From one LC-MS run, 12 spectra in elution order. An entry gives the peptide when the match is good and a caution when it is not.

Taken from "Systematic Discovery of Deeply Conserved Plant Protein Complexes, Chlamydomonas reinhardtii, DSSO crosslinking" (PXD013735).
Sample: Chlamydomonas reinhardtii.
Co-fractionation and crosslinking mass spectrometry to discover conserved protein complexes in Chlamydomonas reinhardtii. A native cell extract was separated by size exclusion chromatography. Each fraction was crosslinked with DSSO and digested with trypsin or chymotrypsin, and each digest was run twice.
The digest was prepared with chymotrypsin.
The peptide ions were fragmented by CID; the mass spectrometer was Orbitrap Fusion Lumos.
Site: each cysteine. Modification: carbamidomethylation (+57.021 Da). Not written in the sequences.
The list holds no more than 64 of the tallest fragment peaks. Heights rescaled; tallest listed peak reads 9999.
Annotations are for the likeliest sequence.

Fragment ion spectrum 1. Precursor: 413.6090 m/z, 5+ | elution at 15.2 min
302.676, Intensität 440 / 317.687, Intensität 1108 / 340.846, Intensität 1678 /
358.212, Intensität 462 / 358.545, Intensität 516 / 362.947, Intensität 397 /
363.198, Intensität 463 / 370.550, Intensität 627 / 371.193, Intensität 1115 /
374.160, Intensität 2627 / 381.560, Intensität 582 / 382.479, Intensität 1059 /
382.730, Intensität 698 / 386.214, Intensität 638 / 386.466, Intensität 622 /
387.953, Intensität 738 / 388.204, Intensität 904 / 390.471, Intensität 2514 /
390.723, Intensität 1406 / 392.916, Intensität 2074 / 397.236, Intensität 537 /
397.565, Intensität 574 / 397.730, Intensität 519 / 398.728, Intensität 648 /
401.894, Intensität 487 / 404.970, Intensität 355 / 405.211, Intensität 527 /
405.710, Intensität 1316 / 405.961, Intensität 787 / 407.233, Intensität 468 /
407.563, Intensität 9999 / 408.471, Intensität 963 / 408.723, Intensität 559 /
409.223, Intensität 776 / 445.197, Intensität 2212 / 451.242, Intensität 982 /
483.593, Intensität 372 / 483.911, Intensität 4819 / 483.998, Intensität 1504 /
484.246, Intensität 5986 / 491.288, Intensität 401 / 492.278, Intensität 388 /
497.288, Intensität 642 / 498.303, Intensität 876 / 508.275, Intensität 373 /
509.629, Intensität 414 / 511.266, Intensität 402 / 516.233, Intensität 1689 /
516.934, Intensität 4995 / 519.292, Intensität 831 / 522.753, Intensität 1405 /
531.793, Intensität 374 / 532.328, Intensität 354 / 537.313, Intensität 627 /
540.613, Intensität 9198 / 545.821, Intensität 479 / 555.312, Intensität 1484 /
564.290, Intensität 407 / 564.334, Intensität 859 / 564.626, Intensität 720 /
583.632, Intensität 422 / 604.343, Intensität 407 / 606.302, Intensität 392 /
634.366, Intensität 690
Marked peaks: 340.846 [y8^3+]; 483.911 [y12^3+]; 516.934 [y13^3+ +V]; 540.613 [y14^3+ +A]; 564.290 [y15^3+ +A]; 374.160 [b3 +RCG]; 445.197 [b4 +A]; 516.233 [b5 +A]; 522.753 [b10^2+]; 484.246 [y12^3+ M+1]; 564.626 [y15^3+ M+1]
Interpretation: RCGAAVGTRDSDRERVKM
Match confidence: 90%

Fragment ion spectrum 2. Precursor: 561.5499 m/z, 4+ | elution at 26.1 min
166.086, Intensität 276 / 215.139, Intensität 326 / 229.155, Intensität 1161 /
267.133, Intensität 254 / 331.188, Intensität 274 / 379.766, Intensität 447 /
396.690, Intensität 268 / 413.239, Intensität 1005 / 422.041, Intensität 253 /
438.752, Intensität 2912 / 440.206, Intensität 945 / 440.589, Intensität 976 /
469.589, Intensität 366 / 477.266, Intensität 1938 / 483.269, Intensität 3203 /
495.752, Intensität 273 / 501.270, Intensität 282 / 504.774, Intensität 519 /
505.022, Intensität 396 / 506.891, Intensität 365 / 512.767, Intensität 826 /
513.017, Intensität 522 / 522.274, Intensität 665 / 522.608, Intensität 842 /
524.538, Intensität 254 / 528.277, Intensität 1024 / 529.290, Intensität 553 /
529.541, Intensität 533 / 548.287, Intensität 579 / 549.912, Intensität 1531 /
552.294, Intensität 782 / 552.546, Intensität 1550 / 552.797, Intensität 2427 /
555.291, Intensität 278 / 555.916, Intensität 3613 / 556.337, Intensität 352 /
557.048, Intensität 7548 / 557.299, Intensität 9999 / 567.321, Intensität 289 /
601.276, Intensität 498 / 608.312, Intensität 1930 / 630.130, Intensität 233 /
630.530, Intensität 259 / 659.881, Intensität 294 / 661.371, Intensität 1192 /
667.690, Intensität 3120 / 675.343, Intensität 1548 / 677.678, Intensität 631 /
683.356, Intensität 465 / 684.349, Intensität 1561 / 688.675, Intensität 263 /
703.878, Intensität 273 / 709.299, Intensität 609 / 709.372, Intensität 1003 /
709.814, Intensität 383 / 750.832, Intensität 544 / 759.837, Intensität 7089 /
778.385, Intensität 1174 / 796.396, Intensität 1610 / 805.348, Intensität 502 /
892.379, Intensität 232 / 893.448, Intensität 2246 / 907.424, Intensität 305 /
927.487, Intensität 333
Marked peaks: 548.287 [y4]; 661.371 [y5 +I]; 331.188 [y5^2+]; 438.752 [y7^2+ +SK]; 567.321 [y9^2+ +KE]; 659.881 [y11^2+ +GK]; 483.269 [y12^3+ +E]; 667.690 [y18^3+]; 529.290 [y19^4+ +L]; 796.396 [b8]; 684.349 [b13^2+]; 528.277 [b15^3+ +SK]; 778.385 [b8-H2O]; 907.424 [b9-H2O]; 675.343 [b13-H2O^2+]; 215.139 [a2]; 557.048 [parent-H2O^4+]; 557.299 [parent-NH3^4+]; 529.541 [y19^4+ M+1]
Interpretation: ELPRGAGDEGKKESKIERLM
Match confidence: 90%

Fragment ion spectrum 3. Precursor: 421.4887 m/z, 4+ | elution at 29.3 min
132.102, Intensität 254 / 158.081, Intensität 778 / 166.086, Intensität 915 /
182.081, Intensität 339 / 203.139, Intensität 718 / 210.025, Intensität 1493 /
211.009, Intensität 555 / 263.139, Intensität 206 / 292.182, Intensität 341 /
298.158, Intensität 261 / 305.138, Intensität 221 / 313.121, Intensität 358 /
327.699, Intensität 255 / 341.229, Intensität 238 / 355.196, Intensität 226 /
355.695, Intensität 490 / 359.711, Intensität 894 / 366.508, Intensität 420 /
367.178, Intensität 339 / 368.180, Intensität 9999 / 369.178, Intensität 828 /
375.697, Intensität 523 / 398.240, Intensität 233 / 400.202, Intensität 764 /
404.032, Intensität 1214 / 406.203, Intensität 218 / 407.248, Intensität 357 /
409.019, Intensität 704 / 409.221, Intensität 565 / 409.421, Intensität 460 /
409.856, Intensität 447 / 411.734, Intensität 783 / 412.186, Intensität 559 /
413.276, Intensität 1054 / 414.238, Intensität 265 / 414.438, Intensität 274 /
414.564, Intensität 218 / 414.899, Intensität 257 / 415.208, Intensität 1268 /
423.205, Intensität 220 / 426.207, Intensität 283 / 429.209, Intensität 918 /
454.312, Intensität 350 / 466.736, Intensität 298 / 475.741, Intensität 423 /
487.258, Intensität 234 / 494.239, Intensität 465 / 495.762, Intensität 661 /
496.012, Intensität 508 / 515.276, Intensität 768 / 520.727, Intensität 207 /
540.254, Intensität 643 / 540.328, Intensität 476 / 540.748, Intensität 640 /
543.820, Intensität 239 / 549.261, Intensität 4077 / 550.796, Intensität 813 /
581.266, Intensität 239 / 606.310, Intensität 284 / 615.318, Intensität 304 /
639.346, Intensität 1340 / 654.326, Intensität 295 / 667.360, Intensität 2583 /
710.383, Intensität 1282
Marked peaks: 166.086 [y1 +F]; 515.276 [y10^2+]; 550.796 [y11^2+ +A]; 615.318 [y12^2+ +E]; 341.229 [b3 +RAL]; 454.312 [b4 +I]; 292.182 [b5^2+ +E]; 327.699 [b6^2+ +A]; 606.310 [y12-H2O^2+]
Interpretation: RALIEAGARPAKPGEF
Match confidence: 90%

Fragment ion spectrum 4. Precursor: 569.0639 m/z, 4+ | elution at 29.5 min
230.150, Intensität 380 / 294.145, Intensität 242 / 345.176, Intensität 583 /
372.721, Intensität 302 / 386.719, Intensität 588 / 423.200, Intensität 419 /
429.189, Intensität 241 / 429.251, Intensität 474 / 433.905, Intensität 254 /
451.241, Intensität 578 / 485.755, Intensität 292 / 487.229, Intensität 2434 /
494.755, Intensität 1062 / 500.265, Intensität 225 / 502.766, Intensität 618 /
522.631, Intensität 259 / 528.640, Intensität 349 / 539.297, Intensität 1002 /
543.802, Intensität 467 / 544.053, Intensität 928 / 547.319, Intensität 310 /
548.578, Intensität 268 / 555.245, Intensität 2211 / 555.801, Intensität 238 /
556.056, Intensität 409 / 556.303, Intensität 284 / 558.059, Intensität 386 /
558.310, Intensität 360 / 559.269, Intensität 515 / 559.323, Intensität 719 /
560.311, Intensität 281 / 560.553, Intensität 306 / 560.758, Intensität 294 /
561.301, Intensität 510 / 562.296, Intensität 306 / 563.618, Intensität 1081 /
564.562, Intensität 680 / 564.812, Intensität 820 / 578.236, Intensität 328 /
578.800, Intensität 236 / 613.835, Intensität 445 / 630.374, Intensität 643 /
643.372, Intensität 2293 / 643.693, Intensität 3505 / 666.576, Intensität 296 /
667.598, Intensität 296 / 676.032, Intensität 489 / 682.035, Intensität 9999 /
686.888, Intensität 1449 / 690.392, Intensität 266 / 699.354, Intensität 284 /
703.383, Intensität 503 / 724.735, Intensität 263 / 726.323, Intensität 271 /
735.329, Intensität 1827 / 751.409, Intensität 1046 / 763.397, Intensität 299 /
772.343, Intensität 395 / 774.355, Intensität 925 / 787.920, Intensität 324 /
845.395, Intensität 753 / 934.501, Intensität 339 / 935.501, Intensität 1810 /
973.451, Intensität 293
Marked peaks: 559.323 [y10^2+]; 643.372 [y12^2+ +PA]; 429.251 [y12^3+]; 686.888 [y13^2+ +S]; 643.693 [y18^3+]; 682.035 [y19^3+ +D]; 724.735 [y20^3+ +K]; 543.802 [y20^4+]; 230.150 [b2 +TK]; 345.176 [b3 +D]; 386.719 [b7^2+]; 451.241 [b8^2+ +E]; 494.755 [b9^2+ +S]; 578.800 [b11^2+ +PA]; 485.755 [b9-H2O^2+]; 564.562 [parent-H2O^4+]; 564.812 [parent-NH3^4+]; 544.053 [y20^4+ M+1]
Interpretation: TKDSRAIESPAPGIVARRSVY
Match confidence: 90%

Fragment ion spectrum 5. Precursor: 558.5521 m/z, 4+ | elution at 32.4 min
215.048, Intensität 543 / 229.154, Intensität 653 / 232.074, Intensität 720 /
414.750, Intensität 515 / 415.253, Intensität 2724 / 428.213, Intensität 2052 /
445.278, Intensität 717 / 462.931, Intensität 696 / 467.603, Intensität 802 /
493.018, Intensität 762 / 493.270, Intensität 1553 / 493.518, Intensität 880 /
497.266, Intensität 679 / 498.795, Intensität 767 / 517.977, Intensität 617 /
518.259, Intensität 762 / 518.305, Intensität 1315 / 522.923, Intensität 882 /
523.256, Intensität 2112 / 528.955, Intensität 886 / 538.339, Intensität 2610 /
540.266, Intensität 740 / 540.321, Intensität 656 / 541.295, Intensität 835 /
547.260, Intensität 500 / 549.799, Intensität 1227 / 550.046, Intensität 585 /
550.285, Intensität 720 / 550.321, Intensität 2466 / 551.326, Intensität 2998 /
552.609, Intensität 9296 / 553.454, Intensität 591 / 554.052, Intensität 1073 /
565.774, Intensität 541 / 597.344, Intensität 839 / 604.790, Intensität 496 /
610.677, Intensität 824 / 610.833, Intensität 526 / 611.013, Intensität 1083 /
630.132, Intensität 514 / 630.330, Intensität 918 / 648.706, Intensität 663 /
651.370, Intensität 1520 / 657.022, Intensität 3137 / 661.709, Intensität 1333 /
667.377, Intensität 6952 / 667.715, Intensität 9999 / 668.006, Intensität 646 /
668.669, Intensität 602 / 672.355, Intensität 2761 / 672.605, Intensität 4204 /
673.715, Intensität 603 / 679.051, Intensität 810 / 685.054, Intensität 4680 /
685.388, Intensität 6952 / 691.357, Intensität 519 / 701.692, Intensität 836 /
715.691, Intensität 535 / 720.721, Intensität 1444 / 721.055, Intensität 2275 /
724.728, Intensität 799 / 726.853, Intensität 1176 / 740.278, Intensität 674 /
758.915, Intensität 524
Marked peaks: 547.260 [y5]; 551.326 [y10^2+]; 467.603 [y13^3+ +ALD]; 610.677 [y17^3+]; 667.377 [y19^3+ +GL]; 720.721 [y20^3+ +C]; 232.074 [b2 +AC]; 565.774 [b11^2+]; 651.370 [b19^3+]; 685.054 [b20^3+ +T]; 554.052 [parent-H2O^4+]; 611.013 [y17^3+ M+1]; 667.715 [y19^3+ M+1]; 685.388 [b20^3+ M+1]; 721.055 [y20^3+ M+1]
Interpretation: ACGLVSKDALDKKIGKAPVTC
Match confidence: 35%

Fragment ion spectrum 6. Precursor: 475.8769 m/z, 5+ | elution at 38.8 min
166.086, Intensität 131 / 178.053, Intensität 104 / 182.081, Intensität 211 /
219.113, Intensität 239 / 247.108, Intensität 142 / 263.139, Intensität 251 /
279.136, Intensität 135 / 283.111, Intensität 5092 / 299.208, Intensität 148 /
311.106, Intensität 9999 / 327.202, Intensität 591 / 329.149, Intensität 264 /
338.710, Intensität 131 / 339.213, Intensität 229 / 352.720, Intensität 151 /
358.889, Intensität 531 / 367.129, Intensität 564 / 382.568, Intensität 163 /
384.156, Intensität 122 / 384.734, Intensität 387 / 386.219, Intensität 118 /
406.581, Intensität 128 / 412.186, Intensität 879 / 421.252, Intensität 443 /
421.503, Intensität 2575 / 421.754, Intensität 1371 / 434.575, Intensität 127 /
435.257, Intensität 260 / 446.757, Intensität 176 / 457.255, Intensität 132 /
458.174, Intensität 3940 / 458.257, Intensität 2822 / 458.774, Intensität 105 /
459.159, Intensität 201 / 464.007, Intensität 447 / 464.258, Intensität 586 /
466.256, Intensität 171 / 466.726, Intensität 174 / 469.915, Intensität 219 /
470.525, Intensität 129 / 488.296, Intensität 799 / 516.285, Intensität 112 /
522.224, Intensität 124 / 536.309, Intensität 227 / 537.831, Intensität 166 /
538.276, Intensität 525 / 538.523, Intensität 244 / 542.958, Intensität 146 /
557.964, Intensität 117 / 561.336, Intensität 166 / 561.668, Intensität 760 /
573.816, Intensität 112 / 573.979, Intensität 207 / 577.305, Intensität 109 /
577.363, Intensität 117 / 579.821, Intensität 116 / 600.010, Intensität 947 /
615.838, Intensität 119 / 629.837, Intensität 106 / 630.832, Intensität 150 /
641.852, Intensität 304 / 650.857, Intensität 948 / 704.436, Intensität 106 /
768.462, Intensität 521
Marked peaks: nothing assigned
Interpretation: unknown

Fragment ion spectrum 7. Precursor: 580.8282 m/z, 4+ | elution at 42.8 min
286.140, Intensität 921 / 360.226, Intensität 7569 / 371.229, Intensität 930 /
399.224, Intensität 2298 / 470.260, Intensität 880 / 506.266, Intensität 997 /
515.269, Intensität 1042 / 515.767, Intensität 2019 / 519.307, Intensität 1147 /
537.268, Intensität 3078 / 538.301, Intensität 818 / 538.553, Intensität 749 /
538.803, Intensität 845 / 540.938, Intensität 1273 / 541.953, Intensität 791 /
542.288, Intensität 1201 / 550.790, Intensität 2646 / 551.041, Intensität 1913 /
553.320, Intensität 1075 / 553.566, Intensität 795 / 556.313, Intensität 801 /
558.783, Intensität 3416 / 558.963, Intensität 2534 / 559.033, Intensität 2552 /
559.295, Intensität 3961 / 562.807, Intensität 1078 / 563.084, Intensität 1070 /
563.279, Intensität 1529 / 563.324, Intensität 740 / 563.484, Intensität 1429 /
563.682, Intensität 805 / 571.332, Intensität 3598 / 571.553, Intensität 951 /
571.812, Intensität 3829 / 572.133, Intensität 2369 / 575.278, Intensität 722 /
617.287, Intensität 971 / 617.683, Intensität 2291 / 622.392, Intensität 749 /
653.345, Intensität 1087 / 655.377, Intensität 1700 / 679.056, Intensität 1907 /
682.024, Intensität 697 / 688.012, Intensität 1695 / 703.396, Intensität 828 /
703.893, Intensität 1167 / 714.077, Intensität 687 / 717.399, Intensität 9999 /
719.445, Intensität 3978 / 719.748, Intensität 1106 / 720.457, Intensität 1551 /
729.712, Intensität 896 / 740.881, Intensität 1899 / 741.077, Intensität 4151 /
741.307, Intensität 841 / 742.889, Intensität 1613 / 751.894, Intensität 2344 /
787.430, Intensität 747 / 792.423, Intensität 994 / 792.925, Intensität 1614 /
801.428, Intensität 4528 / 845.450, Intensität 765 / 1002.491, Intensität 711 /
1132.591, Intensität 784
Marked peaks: 622.392 [y5]; 719.445 [y6 +P]; 360.226 [y6^2+]; 617.683 [y17^3+]; 655.377 [y18^3+ +I]; 679.056 [y19^3+ +A]; 717.399 [y20^3+ +D]; 538.301 [y20^4+]; 741.077 [y21^3+ +A]; 286.140 [b3 +VAD]; 470.260 [b5 +AI]; 751.894 [b15^2+]; 801.428 [b16^2+ +V]; 742.889 [b15-H2O^2+]; 792.423 [b16-H2O^2+]; 371.229 [int. LKE]; 538.553 [y20^4+ M+1]; 538.803 [y20^4+ M+2]; 792.925 [b16-H2O^2+ M+1]
Interpretation: VADAISSLKERTGSSVPAIKKY
Match confidence: 90%

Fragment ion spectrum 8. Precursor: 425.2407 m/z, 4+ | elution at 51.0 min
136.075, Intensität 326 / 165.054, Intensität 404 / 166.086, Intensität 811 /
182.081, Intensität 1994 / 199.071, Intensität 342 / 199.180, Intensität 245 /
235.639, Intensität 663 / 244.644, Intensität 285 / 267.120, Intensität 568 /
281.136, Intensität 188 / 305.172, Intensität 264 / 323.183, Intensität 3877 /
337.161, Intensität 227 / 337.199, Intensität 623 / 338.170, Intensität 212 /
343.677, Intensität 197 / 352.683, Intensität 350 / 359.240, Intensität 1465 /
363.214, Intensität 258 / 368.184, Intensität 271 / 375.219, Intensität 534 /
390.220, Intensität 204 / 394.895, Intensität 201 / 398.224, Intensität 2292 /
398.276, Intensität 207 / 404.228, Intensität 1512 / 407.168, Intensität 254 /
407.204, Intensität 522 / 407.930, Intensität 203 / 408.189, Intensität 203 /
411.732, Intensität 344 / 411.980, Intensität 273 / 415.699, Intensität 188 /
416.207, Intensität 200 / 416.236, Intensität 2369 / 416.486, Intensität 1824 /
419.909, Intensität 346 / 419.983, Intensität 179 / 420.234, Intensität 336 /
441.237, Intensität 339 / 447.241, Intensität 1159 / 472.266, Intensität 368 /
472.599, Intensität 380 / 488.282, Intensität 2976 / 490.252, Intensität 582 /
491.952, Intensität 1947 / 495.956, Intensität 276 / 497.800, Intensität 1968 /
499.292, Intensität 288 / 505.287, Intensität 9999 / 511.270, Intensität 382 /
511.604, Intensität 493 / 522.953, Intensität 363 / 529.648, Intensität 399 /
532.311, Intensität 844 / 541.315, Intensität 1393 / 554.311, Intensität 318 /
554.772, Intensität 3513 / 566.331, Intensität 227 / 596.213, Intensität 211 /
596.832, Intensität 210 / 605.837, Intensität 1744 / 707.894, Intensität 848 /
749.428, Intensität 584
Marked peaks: 359.240 [y3 +ARL]; 488.282 [y4 +E]; 244.644 [y4^2+]; 352.683 [y6^2+ +SE]; 497.800 [b9^2+]; 541.315 [b10^2+ +S]; 605.837 [b11^2+ +E]; 404.228 [b11^3+]; 447.241 [b12^3+ +E]; 522.953 [b14^3+ +AR]; 235.639 [y4-H2O^2+]; 343.677 [y6-H2O^2+]; 532.311 [b10-H2O^2+]; 596.832 [b11-H2O^2+]
Interpretation: KVKLPADLESEEARL
Match confidence: 55%

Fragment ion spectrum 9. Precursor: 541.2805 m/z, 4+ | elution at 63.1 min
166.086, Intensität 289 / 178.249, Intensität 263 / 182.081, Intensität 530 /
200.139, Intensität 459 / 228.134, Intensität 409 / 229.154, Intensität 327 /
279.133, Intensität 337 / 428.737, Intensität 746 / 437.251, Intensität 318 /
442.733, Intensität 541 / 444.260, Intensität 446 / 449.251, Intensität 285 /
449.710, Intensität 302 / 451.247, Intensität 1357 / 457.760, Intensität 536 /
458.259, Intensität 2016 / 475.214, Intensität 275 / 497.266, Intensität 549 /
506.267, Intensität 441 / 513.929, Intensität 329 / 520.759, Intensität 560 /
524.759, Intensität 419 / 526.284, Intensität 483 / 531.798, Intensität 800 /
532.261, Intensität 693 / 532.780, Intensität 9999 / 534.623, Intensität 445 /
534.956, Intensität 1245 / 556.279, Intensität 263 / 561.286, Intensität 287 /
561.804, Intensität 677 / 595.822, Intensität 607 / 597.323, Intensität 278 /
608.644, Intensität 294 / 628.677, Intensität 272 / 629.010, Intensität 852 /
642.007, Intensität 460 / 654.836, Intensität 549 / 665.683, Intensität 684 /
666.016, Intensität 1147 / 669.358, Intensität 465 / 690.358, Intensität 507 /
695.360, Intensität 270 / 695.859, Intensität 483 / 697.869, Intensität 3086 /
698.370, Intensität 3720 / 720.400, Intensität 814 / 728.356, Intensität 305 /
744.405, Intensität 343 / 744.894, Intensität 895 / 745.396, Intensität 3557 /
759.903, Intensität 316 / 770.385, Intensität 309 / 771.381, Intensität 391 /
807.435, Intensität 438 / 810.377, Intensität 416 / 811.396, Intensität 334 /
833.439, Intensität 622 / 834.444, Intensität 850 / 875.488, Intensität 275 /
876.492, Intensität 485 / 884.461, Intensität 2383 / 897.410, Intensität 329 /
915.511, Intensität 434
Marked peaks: 526.284 [y11^2+]; 561.804 [y12^2+ +A]; 597.323 [y13^2+ +A]; 654.836 [y14^2+ +D]; 690.358 [y15^2+ +A]; 520.759 [b11^2+]; 556.279 [b12^2+ +A]
Interpretation: GARLGQAEADAAAAREAAAAAHL
Match confidence: 55%

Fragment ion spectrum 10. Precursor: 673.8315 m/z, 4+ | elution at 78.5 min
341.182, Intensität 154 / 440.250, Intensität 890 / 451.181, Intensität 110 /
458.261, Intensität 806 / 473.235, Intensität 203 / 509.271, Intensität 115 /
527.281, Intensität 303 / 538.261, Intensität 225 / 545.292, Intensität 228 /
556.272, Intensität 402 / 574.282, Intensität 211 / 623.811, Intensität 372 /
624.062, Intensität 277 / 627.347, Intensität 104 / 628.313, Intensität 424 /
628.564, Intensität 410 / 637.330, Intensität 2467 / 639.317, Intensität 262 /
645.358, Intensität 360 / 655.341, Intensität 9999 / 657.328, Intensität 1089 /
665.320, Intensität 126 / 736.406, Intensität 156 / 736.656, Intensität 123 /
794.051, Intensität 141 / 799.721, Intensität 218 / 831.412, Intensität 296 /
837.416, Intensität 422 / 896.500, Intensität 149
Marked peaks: nothing assigned
Interpretation: unknown

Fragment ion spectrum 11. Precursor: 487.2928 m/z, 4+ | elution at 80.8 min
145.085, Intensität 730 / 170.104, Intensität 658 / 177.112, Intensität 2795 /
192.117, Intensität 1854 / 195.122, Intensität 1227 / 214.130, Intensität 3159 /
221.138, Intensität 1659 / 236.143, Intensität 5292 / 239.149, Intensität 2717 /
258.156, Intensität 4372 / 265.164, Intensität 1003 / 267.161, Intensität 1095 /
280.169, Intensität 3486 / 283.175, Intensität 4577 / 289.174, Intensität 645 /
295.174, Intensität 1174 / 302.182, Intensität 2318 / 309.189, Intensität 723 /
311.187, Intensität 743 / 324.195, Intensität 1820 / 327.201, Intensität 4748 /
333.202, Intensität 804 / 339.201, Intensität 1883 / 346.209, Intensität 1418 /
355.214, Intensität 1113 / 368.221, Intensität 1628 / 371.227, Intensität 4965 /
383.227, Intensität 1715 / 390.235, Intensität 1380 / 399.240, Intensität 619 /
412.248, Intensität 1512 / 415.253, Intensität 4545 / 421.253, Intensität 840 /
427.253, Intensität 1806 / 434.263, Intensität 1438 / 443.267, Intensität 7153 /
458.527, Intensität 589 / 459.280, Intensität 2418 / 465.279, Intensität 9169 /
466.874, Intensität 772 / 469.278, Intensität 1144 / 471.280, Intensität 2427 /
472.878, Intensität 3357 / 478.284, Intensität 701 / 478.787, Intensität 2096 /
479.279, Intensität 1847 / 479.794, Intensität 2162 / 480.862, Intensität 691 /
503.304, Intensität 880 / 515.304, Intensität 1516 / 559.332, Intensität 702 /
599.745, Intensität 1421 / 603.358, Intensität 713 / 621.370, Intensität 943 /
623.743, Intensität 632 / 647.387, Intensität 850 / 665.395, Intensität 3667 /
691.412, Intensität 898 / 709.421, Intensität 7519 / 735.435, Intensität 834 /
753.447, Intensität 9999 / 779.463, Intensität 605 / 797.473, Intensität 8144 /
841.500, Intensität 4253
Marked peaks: 465.279 [y4]; 515.304 [y9^2+]; 383.227 [b4]; 841.500 [b17^2+]; 559.332 [b6-H2O]
Interpretation: LTPAPPAGVLRTPLPVTVF
Match confidence: 60%

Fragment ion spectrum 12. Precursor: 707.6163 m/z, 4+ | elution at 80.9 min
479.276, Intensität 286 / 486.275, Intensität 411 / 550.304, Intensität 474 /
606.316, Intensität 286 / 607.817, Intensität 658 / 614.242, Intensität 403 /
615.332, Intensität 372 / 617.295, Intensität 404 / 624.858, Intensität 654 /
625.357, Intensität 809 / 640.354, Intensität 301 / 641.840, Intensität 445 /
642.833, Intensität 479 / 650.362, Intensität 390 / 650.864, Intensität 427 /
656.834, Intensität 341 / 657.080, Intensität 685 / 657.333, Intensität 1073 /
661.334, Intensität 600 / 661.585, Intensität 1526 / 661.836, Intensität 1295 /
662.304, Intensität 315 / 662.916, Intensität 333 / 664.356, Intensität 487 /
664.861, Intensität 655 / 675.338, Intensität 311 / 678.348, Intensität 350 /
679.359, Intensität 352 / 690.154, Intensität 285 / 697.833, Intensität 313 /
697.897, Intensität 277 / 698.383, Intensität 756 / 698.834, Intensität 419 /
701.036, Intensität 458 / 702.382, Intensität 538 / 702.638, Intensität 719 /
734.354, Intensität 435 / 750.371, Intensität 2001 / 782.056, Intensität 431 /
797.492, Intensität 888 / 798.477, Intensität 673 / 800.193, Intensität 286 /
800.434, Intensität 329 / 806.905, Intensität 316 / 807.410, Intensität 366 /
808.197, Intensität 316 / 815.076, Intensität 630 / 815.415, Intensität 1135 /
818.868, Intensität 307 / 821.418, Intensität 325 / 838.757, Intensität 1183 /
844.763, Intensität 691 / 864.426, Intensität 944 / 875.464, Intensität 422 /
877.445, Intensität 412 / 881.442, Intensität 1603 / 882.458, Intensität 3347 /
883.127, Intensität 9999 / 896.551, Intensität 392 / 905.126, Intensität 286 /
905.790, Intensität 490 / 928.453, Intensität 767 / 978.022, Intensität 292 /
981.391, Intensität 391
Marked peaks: 750.371 [y13^2+]; 806.905 [y14^2+ +I]; 864.426 [y15^2+ +D]; 928.453 [y16^2+ +Q]; 782.056 [y20^3+]; 815.076 [y21^3+ +V]; 838.757 [y22^3+ +A]; 881.442 [y23^3+ +Q]; 661.334 [y23^4+]; 905.126 [y24^3+ +A]; 486.275 [b9^2+]; 550.304 [b10^2+ +Q]; 607.817 [b11^2+ +D]; 664.356 [b12^2+ +I]; 844.763 [b23^3+]; 882.458 [b24^3+ +L]; 661.585 [y23^4+ M+1]; 661.836 [y23^4+ M+2]; 664.861 [b12^2+ M+1]; 807.410 [y14^2+ M+1]; 815.415 [y21^3+ M+1]
Interpretation: LAQAVRQGFQDIGANSIKM(ox)AREMLY isolated at M+1
Match confidence: 55%
Could also be: LAQAVRQGFQDIGANSIKMAREM(ox)LY isolated at M+1 (confidence 30%)
Positional isomers that this scan does not fully resolve.